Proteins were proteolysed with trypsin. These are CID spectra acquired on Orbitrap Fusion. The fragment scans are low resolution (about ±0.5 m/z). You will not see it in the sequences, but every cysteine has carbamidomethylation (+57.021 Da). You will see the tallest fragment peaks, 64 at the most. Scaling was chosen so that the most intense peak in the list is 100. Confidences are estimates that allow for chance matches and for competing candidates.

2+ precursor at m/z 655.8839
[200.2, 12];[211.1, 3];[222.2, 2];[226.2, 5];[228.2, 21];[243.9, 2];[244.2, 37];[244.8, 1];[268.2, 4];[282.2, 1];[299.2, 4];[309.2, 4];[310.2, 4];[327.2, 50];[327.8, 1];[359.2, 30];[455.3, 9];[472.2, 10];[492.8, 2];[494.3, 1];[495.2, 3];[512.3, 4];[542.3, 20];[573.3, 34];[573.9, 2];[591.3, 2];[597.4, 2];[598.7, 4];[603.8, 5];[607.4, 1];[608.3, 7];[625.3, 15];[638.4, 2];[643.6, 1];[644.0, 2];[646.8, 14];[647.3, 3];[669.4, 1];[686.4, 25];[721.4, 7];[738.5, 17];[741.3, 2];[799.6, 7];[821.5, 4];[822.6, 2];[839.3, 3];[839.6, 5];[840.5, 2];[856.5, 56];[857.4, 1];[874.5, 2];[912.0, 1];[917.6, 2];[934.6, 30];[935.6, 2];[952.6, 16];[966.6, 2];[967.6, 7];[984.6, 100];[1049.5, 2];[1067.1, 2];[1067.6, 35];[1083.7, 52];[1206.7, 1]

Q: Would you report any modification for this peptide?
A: No reportable modification.

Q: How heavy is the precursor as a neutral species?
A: Take the m/z, subtract 1.00728, multiply what remains by 2, and you get 1309.753 Da.

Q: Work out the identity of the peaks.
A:
244.2,y2 +PK
359.2,y3 +D
472.2,y4 +I
573.3,y5 +T
686.4,y6 +L
799.6,y7 +L
856.5,y8 +G
984.6,y9 +Q
492.8,y9++
1083.7,y10 +V
542.3,y10++
228.2,b2 +NL
327.2,b3 +V
455.3,b4 +Q
512.3,b5 +G
625.3,b6 +L
738.5,b7 +L
952.6,b9 +TI
1067.6,b10 +D
226.2,y2-H2O
966.6,y9-H2O
967.6,y9-NH3
211.1,b2-NH3
309.2,b3-H2O
494.3,b5-H2O
495.2,b5-NH3
607.4,b6-H2O
608.3,b6-NH3
721.4,b7-NH3
821.5,b8-H2O
934.6,b9-H2O
200.2,a2
299.2,a3
646.8,p-H2O++
822.6,b8-H2O isotope
857.4,y8 isotope

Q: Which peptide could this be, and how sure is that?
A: NLVQGLLTIDPK
Probability: 99%

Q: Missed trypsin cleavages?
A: No.

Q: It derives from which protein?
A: Protein kinase domain-containing protein (AB1Y20_015708, A0AB34K279), residues 244 to 255.